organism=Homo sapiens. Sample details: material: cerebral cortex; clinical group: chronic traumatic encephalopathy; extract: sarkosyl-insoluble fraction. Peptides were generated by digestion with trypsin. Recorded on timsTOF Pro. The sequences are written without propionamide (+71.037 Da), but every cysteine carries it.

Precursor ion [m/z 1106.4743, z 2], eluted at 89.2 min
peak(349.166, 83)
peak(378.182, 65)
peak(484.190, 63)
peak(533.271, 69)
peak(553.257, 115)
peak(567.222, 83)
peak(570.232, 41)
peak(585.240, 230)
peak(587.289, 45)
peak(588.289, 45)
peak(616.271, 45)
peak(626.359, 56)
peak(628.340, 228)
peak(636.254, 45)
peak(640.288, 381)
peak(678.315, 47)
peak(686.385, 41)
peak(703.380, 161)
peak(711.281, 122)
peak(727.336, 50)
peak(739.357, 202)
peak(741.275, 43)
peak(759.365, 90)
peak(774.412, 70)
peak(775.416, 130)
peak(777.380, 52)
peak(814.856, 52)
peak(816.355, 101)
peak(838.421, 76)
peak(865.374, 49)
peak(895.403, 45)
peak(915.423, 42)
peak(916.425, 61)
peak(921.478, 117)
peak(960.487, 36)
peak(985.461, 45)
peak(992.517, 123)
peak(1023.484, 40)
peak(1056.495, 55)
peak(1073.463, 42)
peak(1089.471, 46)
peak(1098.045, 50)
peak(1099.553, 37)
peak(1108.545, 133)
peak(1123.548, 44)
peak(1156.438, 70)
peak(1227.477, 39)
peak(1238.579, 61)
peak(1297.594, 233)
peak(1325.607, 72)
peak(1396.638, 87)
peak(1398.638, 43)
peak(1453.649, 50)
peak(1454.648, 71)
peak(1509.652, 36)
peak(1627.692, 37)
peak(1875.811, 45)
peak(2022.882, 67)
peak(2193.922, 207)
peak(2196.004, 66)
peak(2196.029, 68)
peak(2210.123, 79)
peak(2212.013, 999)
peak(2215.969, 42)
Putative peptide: (ac)-M(ox)FFTCGPNEAM(ox)VVSGFCR (0.99)
Mods: acetylation on the N-terminus, oxidation on M1 and oxidation on M11
Mass error: +3.8 ppm
Explained intensity: 31%
Cleavages seen: 13 of 17
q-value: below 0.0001
Species: Homo sapiens
Measured neutral mass: 2210.934 Da
Fragment matches:
peak(349.166, 83) [y2]
peak(378.182, 65) [n/a]
peak(484.190, 63) [b3]
peak(533.271, 69) [n/a]
peak(553.257, 115) [y4]
peak(567.222, 83) [b4-H2O]
peak(570.232, 41) [n/a]
peak(585.240, 230) [b4]
peak(587.289, 45) [n/a]
peak(588.289, 45) [n/a]
peak(616.271, 45) [n/a]
peak(626.359, 56) [n/a]
peak(628.340, 228) [n/a]
peak(636.254, 45) [n/a]
peak(640.288, 381) [y5]
peak(678.315, 47) [n/a]
peak(686.385, 41) [n/a]
peak(703.380, 161) [n/a]
peak(711.281, 122) [n/a]
peak(727.336, 50) [y13++]
peak(739.357, 202) [y6]
peak(741.275, 43) [b5-H2O]
peak(759.365, 90) [n/a]
peak(774.412, 70) [n/a]
peak(775.416, 130) [n/a]
peak(777.380, 52) [n/a]
peak(814.856, 52) [n/a]
peak(816.355, 101) [n/a]
peak(838.421, 76) [y7]
peak(865.374, 49) [n/a]
peak(895.403, 45) [n/a]
peak(915.423, 42) [n/a]
peak(916.425, 61) [n/a]
peak(921.478, 117) [n/a]
peak(960.487, 36) [n/a]
peak(985.461, 45) [y8]
peak(992.517, 123) [n/a]
peak(1023.484, 40) [n/a]
peak(1056.495, 55) [y9]
peak(1073.463, 42) [n/a]
peak(1089.471, 46) [n/a]
peak(1098.045, 50) [n/a]
peak(1099.553, 37) [n/a]
peak(1108.545, 133) [n/a]
peak(1123.548, 44) [n/a]
peak(1156.438, 70) [b9]
peak(1227.477, 39) [b10]
peak(1238.579, 61) [n/a]
peak(1297.594, 233) [n/a]
peak(1325.607, 72) [n/a]
peak(1396.638, 87) [y12]
peak(1398.638, 43) [n/a]
peak(1453.649, 50) [y13]
peak(1454.648, 71) [y13 isotope]
peak(1509.652, 36) [n/a]
peak(1627.692, 37) [y14]
peak(1875.811, 45) [y16]
peak(2022.882, 67) [y17]
peak(2193.922, 207) [n/a]
peak(2196.004, 66) [n/a]
peak(2196.029, 68) [n/a]
peak(2210.123, 79) [n/a]
peak(2212.013, 999) [n/a]
peak(2215.969, 42) [n/a]
Further peaks fit a co-eluting peptide: ICALDDNVCMAFAGLTADAR, charge 2, m/z 1106.51; its peaks: y5 (533.27); b5 (587.29); y8 (774.41); b7 (816.36); b8 (915.42); y9 (921.48); y10 (992.52); b9 (1089.47); y11 (1123.55); y12 (1297.59); b13 (1509.65)